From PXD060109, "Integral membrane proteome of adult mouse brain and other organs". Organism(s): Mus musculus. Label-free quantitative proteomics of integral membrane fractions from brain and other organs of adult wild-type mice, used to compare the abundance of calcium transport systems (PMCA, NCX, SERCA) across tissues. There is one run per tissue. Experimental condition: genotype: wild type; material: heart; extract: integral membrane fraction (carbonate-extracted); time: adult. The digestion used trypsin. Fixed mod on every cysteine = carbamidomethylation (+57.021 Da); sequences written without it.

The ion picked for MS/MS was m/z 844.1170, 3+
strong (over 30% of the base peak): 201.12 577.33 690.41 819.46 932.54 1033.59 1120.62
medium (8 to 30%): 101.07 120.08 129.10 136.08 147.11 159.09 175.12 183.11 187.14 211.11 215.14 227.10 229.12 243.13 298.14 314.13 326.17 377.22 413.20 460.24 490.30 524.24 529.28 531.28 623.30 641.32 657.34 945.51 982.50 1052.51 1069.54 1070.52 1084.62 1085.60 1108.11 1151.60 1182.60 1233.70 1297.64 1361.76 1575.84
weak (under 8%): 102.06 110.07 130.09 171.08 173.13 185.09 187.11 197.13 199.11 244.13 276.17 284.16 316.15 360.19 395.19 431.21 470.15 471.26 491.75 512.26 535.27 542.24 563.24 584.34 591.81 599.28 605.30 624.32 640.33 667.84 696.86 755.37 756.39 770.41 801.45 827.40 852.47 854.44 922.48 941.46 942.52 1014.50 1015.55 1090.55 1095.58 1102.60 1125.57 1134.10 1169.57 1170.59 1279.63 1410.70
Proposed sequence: EVSPEVWKDVQLSTIELSITTR (0.99)
Modifications: none | Monoisotopic mass: 2529.3326 Da | Share of listed intensity explained: 75% | Cleavages seen: 20 of 21 | Order taken from the database: E1-V2
Ion assignments: [(101.07, "imm(Q)"), (102.06, "a1"), (159.09, "imm(W)"), (175.12, "y1"), (185.09, "SP internal"), (187.11, "VS internal"), (187.14, "TI-CO internal"), (197.13, "TI-H2O internal"), (199.11, "PE-CO internal"), (201.12, "a2"), (211.11, "b2-H2O"), (215.14, "TI internal"), (227.10, "PE internal"), (229.12, "b2"), (243.13, "IE internal"), (244.13, "KD internal"), (276.17, "y2"), (284.16, "VSP internal"), (298.14, "b3-H2O"), (314.13, "SPE internal"), (316.15, "b3"), (326.17, "PEV internal"), (360.19, "y3-NH3"), (377.22, "y3"), (395.19, "b4-H2O"), (413.20, "b4"), (431.21, "STIE internal"), (471.26, "KDVQ internal"), (490.30, "y4"), (524.24, "b5-H2O"), (529.28, "VWKD internal"), (542.24, "b5"), (577.33, "y5"), (623.30, "b6-H2O"), (640.33, "b11-H2O++"), (641.32, "b6"), (690.41, "y6"), (696.86, "b12-H2O++"), (755.37, "PEVWKD internal"), (801.45, "y7-H2O"), (819.46, "y7"), (827.40, "b7"), (852.47, "y15++"), (932.54, "y8"), (945.51, "y16++"), (1033.59, "y9"), (1052.51, "b9-H2O"), (1070.52, "b9"), (1102.60, "y10-H2O"), (1108.11, "y19++"), (1120.62, "y10"), (1151.60, "y20++"), (1169.57, "b10"), (1233.70, "y11"), (1279.63, "b11-H2O"), (1297.64, "b11"), (1361.76, "y12"), (1410.70, "b12"), (1575.84, "y14")]